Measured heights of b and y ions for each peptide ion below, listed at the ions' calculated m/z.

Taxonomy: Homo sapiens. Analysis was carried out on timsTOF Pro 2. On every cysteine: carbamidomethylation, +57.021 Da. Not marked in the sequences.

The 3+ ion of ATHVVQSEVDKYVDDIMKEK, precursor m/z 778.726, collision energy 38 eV
535.291[100](y4) 786.389[88](b14²⁺) 913.946[84](y15²⁺)
843.902[82](b15²⁺) 508.288[79](b5) 634.831[76](y10²⁺)
1013.014[75](y17²⁺) 692.345[74](y11²⁺) 849.916[73](y14²⁺)
1081.544[65](y18²⁺) 878.429[60](y7) 679.341[59](b12²⁺)
963.480[57](y16²⁺) 1194.611[56](b11) 852.421[56](b8)
636.346[51](b6) 648.375[51](y5) 977.497[50](y8)
1383.682[49](y11) 763.402[48](y6) 951.489[44](b9)
310.151[42](b3) 570.784[37](y9²⁺) 409.219[31](b4)
404.250[28](y3) 1066.516[28](b10) 1268.656[25](y10)

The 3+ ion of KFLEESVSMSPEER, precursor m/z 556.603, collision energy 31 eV
374.668[100](y6²⁺) 433.204[94](y3) 530.257[78](y4)
835.361[75](y7) 920.472[54](b8) 618.302[52](b11²⁺)
617.289[51](y5) 324.174[35](b5²⁺) 647.340[32](b5)
748.329[32](y6) 833.440[30](b7)

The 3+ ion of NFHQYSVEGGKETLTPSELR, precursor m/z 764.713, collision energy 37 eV
688.815[100](b12²⁺) 601.330[63](y5) 708.870[62](y13²⁺)
644.349[61](y12²⁺) 739.339[55](b13²⁺) 777.331[55](b6)
1002.969[54](b18²⁺) 815.462[50](y7) 690.299[49](b5)
846.405[49](b15²⁺) 1287.690[47](y12) 916.510[46](y8)
702.378[43](y6) 1119.485[40](b10) 1062.464[39](b9)
399.178[37](b3) 587.327[33](y10²⁺) 1005.442[31](b8)
389.169[26](b6²⁺) 527.236[25](b4) 1045.552[18](y9)

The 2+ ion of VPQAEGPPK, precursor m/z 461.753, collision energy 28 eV
341.218[100](y3) 325.187[96](b3) 582.288[79](b6)
679.341[54](b7) 823.431[46](y8) 598.320[38](y6)
726.378[12](y7)

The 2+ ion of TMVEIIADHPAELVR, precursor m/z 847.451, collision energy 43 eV
461.206[100](b4) 574.291[75](b5) 1007.527[64](y9)
332.164[61](b3) 1233.695[52](y11) 821.463[50](y7)
687.375[49](b6) 587.351[42](y5) 936.490[38](y8)
1120.611[34](y10) 1362.738[34](y12) 684.404[19](y6)